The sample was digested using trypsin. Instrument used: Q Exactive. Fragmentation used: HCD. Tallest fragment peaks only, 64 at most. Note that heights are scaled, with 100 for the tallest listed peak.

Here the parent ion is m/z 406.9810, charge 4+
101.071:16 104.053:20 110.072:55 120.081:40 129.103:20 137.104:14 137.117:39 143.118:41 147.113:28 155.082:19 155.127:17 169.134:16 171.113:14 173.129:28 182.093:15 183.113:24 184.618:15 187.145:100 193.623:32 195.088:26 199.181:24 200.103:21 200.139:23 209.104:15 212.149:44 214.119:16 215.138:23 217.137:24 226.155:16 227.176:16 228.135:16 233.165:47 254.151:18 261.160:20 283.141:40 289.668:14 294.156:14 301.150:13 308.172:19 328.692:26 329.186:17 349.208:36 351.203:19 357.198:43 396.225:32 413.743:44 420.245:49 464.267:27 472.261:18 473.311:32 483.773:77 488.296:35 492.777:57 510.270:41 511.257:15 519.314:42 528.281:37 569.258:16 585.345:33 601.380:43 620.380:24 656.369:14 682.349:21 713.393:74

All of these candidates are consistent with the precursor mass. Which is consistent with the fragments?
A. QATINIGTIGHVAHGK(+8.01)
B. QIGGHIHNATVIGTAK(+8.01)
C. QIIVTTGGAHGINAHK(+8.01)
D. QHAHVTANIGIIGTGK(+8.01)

A
The matched b and y ions number 15 for A, 1 for B, 1 for C and 2 for D.

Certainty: very strong, 99%
Marked peaks:
a1 101.071
H immonium 110.072
y1-H2O 137.117
int. IG-CO 143.118
y1 155.127
int. IG 171.113
b2-H2O 182.093
int. TI-CO 187.145
int. GH 195.088
b2 200.103
int. IN-CO 200.139
int. AH 209.104
y2 212.149
int. TI 215.138
int. IN 228.135
b3-H2O 283.141
int. GHV 294.156
b3 301.150
int. IGH 308.172
y6 2+ 328.692
y3 349.208
y7 2+ 357.198
b4-H2O 396.225
y8 2+ 413.743
y4 420.245
y9 2+ 464.267
y10-H2O 2+ 483.773
y10 2+ 492.777
b5-H2O 510.270
b5-NH3 511.257
y5 519.314
b5 528.281
y6 656.369
y7 713.393